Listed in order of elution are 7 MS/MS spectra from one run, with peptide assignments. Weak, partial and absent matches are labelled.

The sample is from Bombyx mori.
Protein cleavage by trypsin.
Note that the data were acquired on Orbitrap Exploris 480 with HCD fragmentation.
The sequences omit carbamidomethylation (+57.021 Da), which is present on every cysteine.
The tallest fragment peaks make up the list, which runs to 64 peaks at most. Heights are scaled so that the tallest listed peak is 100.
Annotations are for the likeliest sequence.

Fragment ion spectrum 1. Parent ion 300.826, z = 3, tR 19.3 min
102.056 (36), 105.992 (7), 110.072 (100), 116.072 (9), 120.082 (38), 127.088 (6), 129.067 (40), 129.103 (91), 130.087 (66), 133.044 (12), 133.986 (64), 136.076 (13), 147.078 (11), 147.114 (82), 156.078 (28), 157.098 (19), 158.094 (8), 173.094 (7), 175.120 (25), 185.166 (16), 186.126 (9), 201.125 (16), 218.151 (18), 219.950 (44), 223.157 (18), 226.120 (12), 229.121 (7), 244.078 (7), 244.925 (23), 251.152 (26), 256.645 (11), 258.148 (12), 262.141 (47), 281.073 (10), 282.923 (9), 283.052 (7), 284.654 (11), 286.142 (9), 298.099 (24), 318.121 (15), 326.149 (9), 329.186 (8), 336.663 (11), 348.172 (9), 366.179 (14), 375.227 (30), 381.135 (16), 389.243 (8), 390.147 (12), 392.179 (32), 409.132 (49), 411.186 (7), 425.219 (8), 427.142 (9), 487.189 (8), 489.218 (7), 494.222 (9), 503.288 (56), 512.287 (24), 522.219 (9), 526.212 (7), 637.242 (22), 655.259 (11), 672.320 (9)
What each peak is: none made
Likeliest peptide: unidentified

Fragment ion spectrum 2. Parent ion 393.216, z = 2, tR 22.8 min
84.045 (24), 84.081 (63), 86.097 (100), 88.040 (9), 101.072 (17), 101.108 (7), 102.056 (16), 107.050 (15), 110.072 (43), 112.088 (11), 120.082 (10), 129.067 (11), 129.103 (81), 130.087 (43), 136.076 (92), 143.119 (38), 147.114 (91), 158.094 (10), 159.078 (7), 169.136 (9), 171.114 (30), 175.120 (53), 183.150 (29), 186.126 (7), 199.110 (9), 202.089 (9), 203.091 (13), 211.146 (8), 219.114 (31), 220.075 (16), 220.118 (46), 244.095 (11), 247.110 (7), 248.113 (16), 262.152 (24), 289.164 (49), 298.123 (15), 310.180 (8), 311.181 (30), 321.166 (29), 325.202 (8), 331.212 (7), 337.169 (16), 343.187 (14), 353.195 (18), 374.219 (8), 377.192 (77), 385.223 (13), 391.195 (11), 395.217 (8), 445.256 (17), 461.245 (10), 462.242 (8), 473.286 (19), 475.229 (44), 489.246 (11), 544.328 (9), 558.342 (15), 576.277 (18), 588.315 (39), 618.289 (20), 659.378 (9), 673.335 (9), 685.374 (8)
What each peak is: none made
Likeliest peptide: none found

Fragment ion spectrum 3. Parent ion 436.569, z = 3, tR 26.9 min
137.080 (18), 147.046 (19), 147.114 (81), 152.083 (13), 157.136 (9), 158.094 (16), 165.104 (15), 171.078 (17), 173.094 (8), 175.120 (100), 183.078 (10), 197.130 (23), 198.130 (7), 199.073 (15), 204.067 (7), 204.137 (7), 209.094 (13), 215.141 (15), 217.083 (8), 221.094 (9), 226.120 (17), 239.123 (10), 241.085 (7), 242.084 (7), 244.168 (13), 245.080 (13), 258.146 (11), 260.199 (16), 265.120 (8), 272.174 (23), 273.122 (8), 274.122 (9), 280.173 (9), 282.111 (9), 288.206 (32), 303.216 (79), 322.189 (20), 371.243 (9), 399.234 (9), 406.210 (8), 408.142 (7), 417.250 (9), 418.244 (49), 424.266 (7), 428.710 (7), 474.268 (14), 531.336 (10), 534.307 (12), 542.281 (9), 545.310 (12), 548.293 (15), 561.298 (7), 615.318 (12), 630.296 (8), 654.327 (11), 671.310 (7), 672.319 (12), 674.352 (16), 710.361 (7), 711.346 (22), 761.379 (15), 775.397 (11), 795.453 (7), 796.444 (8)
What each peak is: none made
Likeliest peptide: not identified

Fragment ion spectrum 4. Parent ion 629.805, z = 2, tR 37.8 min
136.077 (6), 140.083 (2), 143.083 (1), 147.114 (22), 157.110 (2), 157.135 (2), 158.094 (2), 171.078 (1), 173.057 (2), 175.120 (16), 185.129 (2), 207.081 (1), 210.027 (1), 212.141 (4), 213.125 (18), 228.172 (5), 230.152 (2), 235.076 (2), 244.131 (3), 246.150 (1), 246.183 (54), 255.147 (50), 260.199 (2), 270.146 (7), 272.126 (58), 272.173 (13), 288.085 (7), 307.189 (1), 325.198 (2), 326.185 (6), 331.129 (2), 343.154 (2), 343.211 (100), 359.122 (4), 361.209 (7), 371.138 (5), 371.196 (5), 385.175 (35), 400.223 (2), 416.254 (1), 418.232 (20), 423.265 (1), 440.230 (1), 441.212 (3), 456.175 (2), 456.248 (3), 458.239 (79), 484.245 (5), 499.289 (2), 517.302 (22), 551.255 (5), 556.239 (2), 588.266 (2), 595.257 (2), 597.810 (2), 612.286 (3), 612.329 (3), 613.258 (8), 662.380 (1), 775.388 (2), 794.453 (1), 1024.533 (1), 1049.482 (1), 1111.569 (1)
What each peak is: none made
Likeliest peptide: unassigned

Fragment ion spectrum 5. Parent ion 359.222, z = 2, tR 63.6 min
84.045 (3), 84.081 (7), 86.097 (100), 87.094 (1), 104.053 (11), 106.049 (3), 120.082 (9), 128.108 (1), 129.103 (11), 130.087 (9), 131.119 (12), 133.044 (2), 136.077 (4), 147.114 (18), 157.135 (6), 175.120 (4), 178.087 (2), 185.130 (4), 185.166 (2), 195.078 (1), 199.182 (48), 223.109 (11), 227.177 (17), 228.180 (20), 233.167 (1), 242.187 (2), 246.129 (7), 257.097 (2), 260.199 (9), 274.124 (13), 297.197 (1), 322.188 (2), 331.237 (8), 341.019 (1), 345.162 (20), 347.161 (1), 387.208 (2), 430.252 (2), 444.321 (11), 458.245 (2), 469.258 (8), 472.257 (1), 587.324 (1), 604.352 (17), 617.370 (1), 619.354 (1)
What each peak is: 147.114 = y1 +K; 260.199 = y2 +L; 331.237 = y3 +A; 444.321 = y4 +I; 274.124 = b3 +MAA; 387.208 = b4 +I; 458.245 = b5 +A; 129.103 = y1-H2O; 130.087 = y1-NH3; 242.187 = y2-H2O; 246.129 = a3; 430.252 = a5; 157.135 = internal AI-CO; 185.130 = internal AI; 84.081 = imm K-NH3; 86.097 = imm L/I; 104.053 = imm M
Likeliest peptide: MAAIALK (0.55) / none of these (0.45)

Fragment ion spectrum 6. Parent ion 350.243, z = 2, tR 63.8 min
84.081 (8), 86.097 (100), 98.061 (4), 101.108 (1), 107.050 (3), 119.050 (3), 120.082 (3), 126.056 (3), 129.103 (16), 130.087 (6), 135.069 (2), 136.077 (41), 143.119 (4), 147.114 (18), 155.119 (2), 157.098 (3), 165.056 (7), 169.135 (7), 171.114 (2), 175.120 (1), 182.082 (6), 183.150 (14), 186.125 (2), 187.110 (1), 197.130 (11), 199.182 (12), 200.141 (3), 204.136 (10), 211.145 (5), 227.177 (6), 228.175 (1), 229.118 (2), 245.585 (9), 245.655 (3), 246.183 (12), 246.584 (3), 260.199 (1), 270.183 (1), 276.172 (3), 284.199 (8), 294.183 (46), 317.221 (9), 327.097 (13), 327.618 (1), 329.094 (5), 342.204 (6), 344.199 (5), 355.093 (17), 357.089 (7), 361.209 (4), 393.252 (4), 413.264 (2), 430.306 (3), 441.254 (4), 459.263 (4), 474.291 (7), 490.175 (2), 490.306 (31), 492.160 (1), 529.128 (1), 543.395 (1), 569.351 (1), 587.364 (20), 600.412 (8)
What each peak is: 147.114 = y1 +K; 204.136 = y2 +G; 317.221 = y3 +I; 430.306 = y4 +I; 543.395 = y5 +L; 600.412 = y6 +G; 157.098 = b2 +VG; 270.183 = b3 +L; 130.087 = y1-NH3; 186.125 = y2-H2O; 187.110 = y2-NH3; 129.103 = a2; 284.199 = internal GLI; 84.081 = imm K-NH3; 86.097 = imm L/I; 101.108 = imm K
Likeliest peptide: VGLIIGK (0.90)
Modifications: none
Calculated mass: 698.4691 Da
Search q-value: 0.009

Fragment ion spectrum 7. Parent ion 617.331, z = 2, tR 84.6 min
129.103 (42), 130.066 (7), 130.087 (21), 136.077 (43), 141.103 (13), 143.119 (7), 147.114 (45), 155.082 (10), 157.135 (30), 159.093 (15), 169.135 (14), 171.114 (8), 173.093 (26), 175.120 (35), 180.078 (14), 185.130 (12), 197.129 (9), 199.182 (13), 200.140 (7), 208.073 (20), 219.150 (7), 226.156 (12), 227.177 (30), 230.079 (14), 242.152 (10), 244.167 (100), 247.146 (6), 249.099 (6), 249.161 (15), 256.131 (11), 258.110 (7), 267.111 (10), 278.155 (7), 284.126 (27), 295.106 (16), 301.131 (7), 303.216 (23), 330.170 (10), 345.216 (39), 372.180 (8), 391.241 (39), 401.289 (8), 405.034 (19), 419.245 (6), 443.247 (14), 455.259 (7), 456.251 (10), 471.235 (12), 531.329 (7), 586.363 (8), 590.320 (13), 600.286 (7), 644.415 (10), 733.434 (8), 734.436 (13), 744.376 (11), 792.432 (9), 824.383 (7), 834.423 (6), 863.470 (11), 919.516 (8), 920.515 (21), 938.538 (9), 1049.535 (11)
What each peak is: 147.114 = y1 +K; 792.432 = y7; 863.470 = y8 +A; 1049.535 = y10 +GE; 185.130 = b2 +AL; 242.152 = b3 +G; 129.103 = y1-H2O; 130.087 = y1-NH3; 157.135 = a2
Likeliest peptide: ALGEAFADLAQK (0.70) / none of these (0.30)